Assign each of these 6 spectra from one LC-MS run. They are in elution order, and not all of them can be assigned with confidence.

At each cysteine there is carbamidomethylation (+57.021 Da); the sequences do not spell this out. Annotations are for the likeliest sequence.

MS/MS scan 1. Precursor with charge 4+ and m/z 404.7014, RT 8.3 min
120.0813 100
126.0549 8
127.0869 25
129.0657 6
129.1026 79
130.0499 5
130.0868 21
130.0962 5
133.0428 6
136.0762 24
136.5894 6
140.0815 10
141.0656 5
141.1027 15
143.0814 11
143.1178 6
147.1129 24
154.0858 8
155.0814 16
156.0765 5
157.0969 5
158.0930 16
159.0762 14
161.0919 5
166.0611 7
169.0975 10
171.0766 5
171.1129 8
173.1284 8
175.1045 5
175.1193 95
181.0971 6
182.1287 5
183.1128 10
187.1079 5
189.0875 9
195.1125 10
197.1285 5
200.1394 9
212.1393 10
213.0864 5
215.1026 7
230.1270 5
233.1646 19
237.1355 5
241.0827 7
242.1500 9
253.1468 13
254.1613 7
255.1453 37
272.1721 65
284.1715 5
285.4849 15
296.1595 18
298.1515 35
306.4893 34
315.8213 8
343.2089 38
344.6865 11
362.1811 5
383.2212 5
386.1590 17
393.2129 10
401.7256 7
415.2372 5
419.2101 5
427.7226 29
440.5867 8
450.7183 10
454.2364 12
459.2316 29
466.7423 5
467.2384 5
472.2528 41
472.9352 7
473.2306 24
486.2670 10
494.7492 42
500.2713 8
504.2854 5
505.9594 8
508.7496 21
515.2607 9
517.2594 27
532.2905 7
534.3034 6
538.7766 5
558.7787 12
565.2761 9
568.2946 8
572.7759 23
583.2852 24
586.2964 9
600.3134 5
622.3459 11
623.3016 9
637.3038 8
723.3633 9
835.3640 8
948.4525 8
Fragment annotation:
y1	175.1193
y2	272.1721
y2^2+	136.5894
y3	343.2089
y4	472.2528
y5	600.3134
b2	298.1515
b4^2+	296.1595
b5^2+	344.6865
b5^3+	230.1270
b6^2+	393.2129
b7^2+	473.2306
b7^3+	315.8213
b8^2+	508.7496
b9^2+	572.7759
b10^2+	637.3038
y1-17	158.0930
y2-18	254.1613
y2-17	255.1453
y5-17	583.2852
b2-17^2+	141.0656
imm C(cam)	133.0428
Proposed sequence: [Delta:H(2)C(2)]-RDHRPPCAQEAPR
P(correct): 85%
Competing matches: anything else - 15%
Error: -2.0 ppm
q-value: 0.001
Neutral mass: 1614.776 Da
Order not shown by the fragments: R1-D2, H3-R4

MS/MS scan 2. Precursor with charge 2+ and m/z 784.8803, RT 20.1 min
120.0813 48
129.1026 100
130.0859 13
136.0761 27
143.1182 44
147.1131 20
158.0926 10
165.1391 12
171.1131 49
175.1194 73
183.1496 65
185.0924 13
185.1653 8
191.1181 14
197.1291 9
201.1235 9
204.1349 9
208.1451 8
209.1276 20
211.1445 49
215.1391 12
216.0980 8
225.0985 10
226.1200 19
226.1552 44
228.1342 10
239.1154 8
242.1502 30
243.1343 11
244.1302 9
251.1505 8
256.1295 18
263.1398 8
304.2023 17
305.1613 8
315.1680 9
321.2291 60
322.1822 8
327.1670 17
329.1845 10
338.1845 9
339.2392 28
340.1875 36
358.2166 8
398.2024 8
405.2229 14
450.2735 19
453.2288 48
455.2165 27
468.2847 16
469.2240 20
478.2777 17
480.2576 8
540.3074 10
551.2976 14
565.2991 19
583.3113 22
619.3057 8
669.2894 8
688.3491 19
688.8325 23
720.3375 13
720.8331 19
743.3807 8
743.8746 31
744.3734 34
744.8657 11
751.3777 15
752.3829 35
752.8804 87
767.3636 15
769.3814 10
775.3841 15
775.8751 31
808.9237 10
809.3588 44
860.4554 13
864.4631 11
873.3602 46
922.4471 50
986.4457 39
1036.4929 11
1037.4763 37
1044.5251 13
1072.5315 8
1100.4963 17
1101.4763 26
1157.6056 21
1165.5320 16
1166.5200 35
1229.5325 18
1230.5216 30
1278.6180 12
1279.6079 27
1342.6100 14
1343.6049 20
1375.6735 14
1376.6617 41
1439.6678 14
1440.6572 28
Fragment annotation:
y1	175.1194
y2	322.1822
y3	453.2288
y7	873.3602
y8	986.4457
y9	1101.4763
y10	1230.5216
y11	1343.6049
y12	1440.6572
y12^2+	720.8331
b2	226.1552
b3	339.2392
b4	468.2847
b5	583.3113
y1-17	158.0926
y2-17	305.1613
y7-64	809.3588
y8-64	922.4471
y9-64	1037.4763
y10-64	1166.5200
y11-64	1279.6079
y12-64	1376.6617
y12-64^2+	688.8325
b2-18	208.1451
b2-17	209.1276
b3-18	321.2291
b4-18	450.2735
b5-18	565.2991
b6-17^2+	340.1875
parent-64^2+	752.8804
parent-18^2+	775.8751
int. PLEN[Deamidated]	455.2165
imm F	120.0813
Proposed sequence: KPLEN[Deamidated]LGM[Oxidation]TDMFR
P(correct): 80%
Competing matches: KPLEN[Deamidated]LGMTDM[Oxidation]FR - 15%
Neutral mass: 1567.746 Da

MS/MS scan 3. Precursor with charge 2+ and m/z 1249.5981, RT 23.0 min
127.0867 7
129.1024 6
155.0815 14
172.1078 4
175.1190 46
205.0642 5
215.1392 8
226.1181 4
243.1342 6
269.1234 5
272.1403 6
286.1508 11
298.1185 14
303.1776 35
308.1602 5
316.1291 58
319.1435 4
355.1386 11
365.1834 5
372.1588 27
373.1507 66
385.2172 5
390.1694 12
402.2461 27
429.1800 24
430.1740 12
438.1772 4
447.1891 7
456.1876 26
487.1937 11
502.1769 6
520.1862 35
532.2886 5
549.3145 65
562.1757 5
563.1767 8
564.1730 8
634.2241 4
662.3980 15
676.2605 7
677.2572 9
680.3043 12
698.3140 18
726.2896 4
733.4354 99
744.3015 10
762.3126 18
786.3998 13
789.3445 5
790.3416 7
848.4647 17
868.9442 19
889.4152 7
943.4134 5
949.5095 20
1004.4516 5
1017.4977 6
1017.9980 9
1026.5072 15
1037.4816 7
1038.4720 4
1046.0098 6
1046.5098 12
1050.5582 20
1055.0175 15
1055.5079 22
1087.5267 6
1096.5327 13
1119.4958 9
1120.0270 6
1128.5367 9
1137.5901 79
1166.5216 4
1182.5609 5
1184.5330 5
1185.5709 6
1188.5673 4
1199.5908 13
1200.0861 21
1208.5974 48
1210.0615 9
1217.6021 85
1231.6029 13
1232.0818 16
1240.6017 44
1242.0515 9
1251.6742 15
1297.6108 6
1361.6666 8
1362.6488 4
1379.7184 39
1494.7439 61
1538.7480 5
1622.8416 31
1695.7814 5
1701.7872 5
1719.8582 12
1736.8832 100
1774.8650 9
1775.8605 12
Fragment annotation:
y1	175.1190
y2	303.1776
y3	402.2461
y4	549.3145
y5	662.3980
y6	733.4354
y7	848.4647
y8	949.5095
y9	1050.5582
y10	1137.5901
y12	1379.7184
y13	1494.7439
y14	1622.8416
y15	1736.8832
y15^2+	868.9442
y17^2+	1026.5072
y18^2+	1055.0175
y19^2+	1128.5367
b2	243.1342
b3	390.1694
b4	447.1891
b6	762.3126
b8	1004.4516
y2-17	286.1508
y3-17	385.2172
y4-17	532.2886
y15-17	1719.8582
y17-18^2+	1017.4977
y17-17^2+	1017.9980
y18-18^2+	1046.0098
y18-17^2+	1046.5098
y19-64^2+	1096.5327
y19-17^2+	1120.0270
b3-18	372.1588
b4-18	429.1800
b6-64	698.3140
b6-18	744.3015
b11-64	1297.6108
a2	215.1392
parent-64^2+	1217.6021
parent-18^2+	1240.6017
int. GP-28	127.0867
int. GP	155.0815
int. M[Oxidation]G	205.0642
int. PW[Dioxidation]	316.1291
int. GPW[Dioxidation]	373.1507
int. PW[Dioxidation]N	430.1740
int. GPW[Dioxidation]N	487.1937
int. M[Oxidation]GPW[Dioxidation]	520.1862
Proposed sequence: ELM[Oxidation]GPW[Dioxidation]NKDEISTTDAIFVQR
P(correct): 90%
Elemental formula: C108H168N28O38S
Error: +0.9 ppm
Neutral mass: 2497.182 Da
Order not shown by the fragments: E1-L2, P5-W6, E10-I11

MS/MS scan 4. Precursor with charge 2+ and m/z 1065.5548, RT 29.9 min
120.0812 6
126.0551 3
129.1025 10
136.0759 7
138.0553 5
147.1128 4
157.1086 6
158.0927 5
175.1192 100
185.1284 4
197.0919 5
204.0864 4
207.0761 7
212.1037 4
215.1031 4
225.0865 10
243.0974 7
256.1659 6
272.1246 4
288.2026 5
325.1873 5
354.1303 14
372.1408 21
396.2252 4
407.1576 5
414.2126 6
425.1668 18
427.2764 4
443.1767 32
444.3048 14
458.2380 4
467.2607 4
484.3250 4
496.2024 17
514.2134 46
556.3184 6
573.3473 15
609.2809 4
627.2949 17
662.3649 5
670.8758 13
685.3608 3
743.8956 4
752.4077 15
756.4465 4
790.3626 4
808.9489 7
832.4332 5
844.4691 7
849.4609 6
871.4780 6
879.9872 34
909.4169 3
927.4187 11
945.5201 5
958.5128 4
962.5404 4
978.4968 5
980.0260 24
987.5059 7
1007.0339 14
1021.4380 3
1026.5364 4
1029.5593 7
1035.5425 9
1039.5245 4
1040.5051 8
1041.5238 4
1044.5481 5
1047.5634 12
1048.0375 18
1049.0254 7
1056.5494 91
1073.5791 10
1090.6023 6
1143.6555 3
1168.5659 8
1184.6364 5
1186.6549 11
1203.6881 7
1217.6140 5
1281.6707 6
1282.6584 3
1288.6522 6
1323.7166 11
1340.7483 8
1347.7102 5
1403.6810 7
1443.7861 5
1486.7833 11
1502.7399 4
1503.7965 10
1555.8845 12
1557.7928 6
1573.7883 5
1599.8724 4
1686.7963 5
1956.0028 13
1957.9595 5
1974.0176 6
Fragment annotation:
y1	175.1192
y3	444.3048
y4	573.3473
y6	849.4609
y7	962.5404
y8	1090.6023
y9	1203.6881
y10	1340.7483
y10^2+	670.8758
y11	1503.7965
y11^2+	752.4077
y12^2+	808.9489
y13^2+	844.4691
y14^2+	879.9872
y16^2+	980.0260
b2	243.0974
b3	372.1408
b4	443.1767
b5	514.2134
b6	627.2949
b7	790.3626
b8	927.4187
b9	1040.5051
b10	1168.5659
b14	1686.7963
b16	1956.0028
b16^2+	978.4968
y1-18	157.1086
y1-17	158.0927
y3-17	427.2764
y4-17	556.3184
y5-17	685.3608
y6-17	832.4332
y7-17	945.5201
y8-17	1073.5791
y9-17	1186.6549
y10-17	1323.7166
y10-17^2+	662.3649
y11-17	1486.7833
y11-17^2+	743.8956
y12-17	1599.8724
y14-17^2+	871.4780
b2-18	225.0865
b3-18	354.1303
b4-18	425.1668
b5-18	496.2024
b8-18	909.4169
a2	215.1031
parent-18^2+	1056.5494
int. AI	185.1284
int. AAI	256.1659
int. AEA	272.1246
int. IYH	414.2126
imm F	120.0812
imm Y	136.0759
Proposed sequence: [Acetyl]-EAEAAIYHLQLFEELRR
P(correct): 80%
Competing matches: anything else - 20%
Neutral mass: 2129.095 Da

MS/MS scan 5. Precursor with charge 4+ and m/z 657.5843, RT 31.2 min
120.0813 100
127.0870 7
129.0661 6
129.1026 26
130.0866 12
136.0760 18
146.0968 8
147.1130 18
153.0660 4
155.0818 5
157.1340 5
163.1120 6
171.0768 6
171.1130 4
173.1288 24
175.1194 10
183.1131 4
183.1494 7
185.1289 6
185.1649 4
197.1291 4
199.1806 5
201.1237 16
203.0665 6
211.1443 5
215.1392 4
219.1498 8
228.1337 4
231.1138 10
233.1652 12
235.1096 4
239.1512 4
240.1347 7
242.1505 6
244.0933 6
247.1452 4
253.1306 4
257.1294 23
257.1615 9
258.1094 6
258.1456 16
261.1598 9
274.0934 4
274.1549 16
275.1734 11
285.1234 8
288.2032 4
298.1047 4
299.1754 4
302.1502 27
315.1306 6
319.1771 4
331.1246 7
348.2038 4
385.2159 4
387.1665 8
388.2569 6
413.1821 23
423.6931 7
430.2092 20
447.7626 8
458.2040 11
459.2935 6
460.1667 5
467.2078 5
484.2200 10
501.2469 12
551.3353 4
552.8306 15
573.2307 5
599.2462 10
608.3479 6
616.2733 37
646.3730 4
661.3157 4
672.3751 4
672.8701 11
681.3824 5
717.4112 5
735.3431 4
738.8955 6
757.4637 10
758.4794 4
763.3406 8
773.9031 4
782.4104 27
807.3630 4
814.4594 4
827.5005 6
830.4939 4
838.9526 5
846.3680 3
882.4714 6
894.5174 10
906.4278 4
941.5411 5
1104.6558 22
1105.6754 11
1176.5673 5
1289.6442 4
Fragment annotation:
y1	147.1130
y2	275.1734
y3	388.2569
y4	459.2935
y7	757.4637
y8	894.5174
y8^2+	447.7626
y10	1104.6558
y10^2+	552.8306
y12^2+	681.3824
y13^2+	738.8955
y14^2+	782.4104
y15^2+	838.9526
y16^2+	882.4714
b1	155.0818
b2	302.1502
b3	430.2092
b4	501.2469
b5	616.2733
b6	763.3406
y1-18	129.1026
y1-17	130.0866
y2-18	257.1615
y2-17	258.1456
y11-18^2+	608.3479
y12-18^2+	672.3751
y12-17^2+	672.8701
y14-17^2+	773.9031
b2-17	285.1234
b3-17	413.1821
b4-17	484.2200
b5-17	599.2462
a1	127.0870
a2	274.1549
a6	735.3431
int. AL-28	157.1340
int. VA	171.1130
int. SL-28	173.1288
int. SL-18	183.1131
int. PL-28	183.1494
int. AL	185.1289
int. SL	201.1237
int. SD	203.0665
int. PL	211.1443
int. LQ	242.1505
int. DQ	244.0933
int. QE	258.1094
int. QAD	315.1306
int. SDQ	331.1246
int. PLH	348.2038
int. SDQE	460.1667
int. PLHVAQ	646.3730
imm F	120.0813
Proposed sequence: [Delta:H(2)C(2)]-QFQADFTSLSDQEPLHVAQALQK
P(correct): 90%
Error: +2.0 ppm
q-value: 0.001
Neutral mass: 2626.308 Da
Order not shown by the fragments: Q12-E13, P14-L15, V17-Q19

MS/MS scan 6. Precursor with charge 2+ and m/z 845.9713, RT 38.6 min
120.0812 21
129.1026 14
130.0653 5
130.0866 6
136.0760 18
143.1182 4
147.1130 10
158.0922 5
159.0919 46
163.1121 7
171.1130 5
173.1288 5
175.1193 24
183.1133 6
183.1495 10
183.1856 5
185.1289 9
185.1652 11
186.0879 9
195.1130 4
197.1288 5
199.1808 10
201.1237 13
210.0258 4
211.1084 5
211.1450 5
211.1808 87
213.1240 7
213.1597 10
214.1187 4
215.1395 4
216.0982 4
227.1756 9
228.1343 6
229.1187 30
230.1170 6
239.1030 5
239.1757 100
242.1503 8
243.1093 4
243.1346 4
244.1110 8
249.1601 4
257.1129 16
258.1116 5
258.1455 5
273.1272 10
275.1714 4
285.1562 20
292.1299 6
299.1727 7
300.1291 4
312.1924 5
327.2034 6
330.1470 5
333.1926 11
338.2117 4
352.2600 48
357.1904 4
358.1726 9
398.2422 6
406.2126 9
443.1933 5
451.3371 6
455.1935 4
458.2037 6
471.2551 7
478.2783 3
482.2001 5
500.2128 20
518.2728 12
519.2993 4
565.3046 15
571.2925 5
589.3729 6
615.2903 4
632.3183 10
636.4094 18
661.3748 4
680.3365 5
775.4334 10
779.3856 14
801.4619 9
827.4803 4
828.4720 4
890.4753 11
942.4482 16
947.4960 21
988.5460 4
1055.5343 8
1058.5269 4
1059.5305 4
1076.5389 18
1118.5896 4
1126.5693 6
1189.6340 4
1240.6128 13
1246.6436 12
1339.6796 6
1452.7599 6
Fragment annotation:
y1	147.1130
y2	333.1926
y4	518.2728
y5	632.3183
y6	779.3856
y7	942.4482
y8	1055.5343
y9	1126.5693
y10	1240.6128
y11	1339.6796
y12	1452.7599
b2	239.1757
b3	352.2600
b6	636.4094
y1-18	129.1026
y1-17	130.0866
y5-17	615.2903
a2	211.1808
int. NA-28	158.0922
int. AL	185.1289
int. VL-28	185.1652
int. NA	186.0879
int. VL	213.1597
int. VN	214.1187
int. VNA	285.1562
int. NAL	299.1727
int. NGQ	300.1291
int. LVN	327.2034
int. LVNA	398.2422
imm F	120.0812
imm Y	136.0760
imm W	159.0919
Proposed sequence: [Delta:H(2)C(2)]-LVLVNALYFNGQWK
P(correct): 90%
Error: +2.2 ppm
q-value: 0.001
Neutral mass: 1689.928 Da
Order not shown by the fragments: L1-V2, G11-Q12

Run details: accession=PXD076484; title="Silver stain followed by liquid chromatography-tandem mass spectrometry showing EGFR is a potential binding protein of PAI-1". The analysed material came from Homo sapiens. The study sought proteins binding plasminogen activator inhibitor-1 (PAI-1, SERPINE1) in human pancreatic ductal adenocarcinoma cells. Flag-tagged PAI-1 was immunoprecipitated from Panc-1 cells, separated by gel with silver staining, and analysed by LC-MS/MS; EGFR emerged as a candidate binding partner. The proteins had been digested by trypsin. Peptides were fragmented with HCD and the spectra were recorded on Q Exactive Plus.